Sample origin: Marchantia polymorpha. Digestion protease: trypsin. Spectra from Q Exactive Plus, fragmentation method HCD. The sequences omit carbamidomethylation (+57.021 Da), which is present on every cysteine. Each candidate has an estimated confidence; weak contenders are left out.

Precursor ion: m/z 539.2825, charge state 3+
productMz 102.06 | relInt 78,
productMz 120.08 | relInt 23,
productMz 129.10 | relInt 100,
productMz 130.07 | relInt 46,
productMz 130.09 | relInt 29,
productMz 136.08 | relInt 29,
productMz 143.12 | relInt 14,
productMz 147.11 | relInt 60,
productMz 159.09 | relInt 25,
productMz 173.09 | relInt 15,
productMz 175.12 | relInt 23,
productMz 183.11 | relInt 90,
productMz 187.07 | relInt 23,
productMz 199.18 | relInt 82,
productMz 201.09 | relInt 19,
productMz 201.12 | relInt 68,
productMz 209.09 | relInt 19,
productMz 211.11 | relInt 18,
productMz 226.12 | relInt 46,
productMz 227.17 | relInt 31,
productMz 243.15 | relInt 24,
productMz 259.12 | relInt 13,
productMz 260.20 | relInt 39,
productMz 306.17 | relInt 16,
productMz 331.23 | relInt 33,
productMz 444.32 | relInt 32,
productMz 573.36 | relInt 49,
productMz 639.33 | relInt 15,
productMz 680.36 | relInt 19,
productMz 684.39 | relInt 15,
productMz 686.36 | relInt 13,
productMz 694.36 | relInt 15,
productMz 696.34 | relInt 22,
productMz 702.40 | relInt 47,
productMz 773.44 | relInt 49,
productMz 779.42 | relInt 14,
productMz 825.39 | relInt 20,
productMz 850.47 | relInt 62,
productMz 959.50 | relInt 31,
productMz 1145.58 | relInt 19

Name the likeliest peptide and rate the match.
EVNKWGEAEELALK
Conf.: almost certain
Also possible: none in contention

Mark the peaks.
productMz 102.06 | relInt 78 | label a1,
productMz 120.08 | relInt 23 | label unknown,
productMz 129.10 | relInt 100 | label y1-18,
productMz 130.07 | relInt 46 | label unknown,
productMz 130.09 | relInt 29 | label y1-17,
productMz 136.08 | relInt 29 | label unknown,
productMz 143.12 | relInt 14 | label unknown,
productMz 147.11 | relInt 60 | label y1,
productMz 159.09 | relInt 25 | label imm. W,
productMz 173.09 | relInt 15 | label int. EA-28,
productMz 175.12 | relInt 23 | label unknown,
productMz 183.11 | relInt 90 | label unknown,
productMz 187.07 | relInt 23 | label int. GE,
productMz 199.18 | relInt 82 | label unknown,
productMz 201.09 | relInt 19 | label int. EA,
productMz 201.12 | relInt 68 | label a2,
productMz 209.09 | relInt 19 | label unknown,
productMz 211.11 | relInt 18 | label b2-18,
productMz 226.12 | relInt 46 | label unknown,
productMz 227.17 | relInt 31 | label unknown,
productMz 243.15 | relInt 24 | label int. NK,
productMz 259.12 | relInt 13 | label unknown,
productMz 260.20 | relInt 39 | label y2,
productMz 306.17 | relInt 16 | label unknown,
productMz 331.23 | relInt 33 | label y3,
productMz 444.32 | relInt 32 | label y4,
productMz 573.36 | relInt 49 | label y5,
productMz 639.33 | relInt 15 | label b5-18,
productMz 680.36 | relInt 19 | label unknown,
productMz 684.39 | relInt 15 | label y6-18,
productMz 686.36 | relInt 13 | label unknown,
productMz 694.36 | relInt 15 | label y12^2+,
productMz 696.34 | relInt 22 | label b6-18,
productMz 702.40 | relInt 47 | label y6,
productMz 773.44 | relInt 49 | label y7,
productMz 779.42 | relInt 14 | label unknown,
productMz 825.39 | relInt 20 | label b7-18,
productMz 850.47 | relInt 62 | label unknown,
productMz 959.50 | relInt 31 | label y9,
productMz 1145.58 | relInt 19 | label y10

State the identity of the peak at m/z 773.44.
At m/z 773.44 the ion is y7, which denotes the last 7 residues (AEELALK), charge 1+.

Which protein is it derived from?
Chalcone-flavonone isomerase family protein (Mp_6g05290, A0AAF6BNR7), residues 171 to 184 (not unique: other genes encoding it, 1).

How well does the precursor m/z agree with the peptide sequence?
Theoretical m/z = 539.2824, thus error = +0.2 ppm.